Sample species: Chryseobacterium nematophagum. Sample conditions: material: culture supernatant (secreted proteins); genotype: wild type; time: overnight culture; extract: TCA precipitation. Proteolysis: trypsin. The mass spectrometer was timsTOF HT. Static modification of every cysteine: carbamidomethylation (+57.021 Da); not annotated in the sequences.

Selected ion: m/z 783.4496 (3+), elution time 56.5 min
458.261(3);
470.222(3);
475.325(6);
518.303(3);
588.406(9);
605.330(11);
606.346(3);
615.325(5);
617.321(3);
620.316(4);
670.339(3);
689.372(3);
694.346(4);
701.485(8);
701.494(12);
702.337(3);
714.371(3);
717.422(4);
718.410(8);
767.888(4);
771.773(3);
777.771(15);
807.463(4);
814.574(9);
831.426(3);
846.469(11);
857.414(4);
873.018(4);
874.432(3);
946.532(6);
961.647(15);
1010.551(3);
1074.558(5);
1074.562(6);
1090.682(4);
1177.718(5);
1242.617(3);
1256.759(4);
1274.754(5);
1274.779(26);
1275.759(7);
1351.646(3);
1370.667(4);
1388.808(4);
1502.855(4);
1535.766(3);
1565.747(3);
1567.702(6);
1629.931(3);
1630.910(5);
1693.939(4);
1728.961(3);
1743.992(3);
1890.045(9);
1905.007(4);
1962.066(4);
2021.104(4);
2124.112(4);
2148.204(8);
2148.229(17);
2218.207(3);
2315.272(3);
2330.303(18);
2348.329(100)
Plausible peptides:
* SIKEFLQNNPSEFILLSIKK (very strong)
Precursor error: +5.0 ppm
Intensity explained: 61%
Backbone bonds with an ion: 15 of 19
Stretches of unproven order: S1-I2, S17-K20
Annotation:
b4+ 458.261
y4+ 475.325
y5+ 588.406
b5+ 605.330
b12++ 694.346
y6+ 701.494
b6+ 718.410
b13++ 767.888
precursor-NH3+++ 777.771
y7+ 814.574
b7+ 846.469
y8+ 961.647
y17++ 1010.551
b9+ 1074.558
y9+ 1090.682
y10+ 1177.718
y11-H2O+ 1256.759
y11+ 1274.779
b12-NH3+ 1370.667
y12+ 1388.808
y13+ 1502.855
y14+ 1630.910
y15+ 1743.992
y18+ 2148.204
precursor+ 2348.329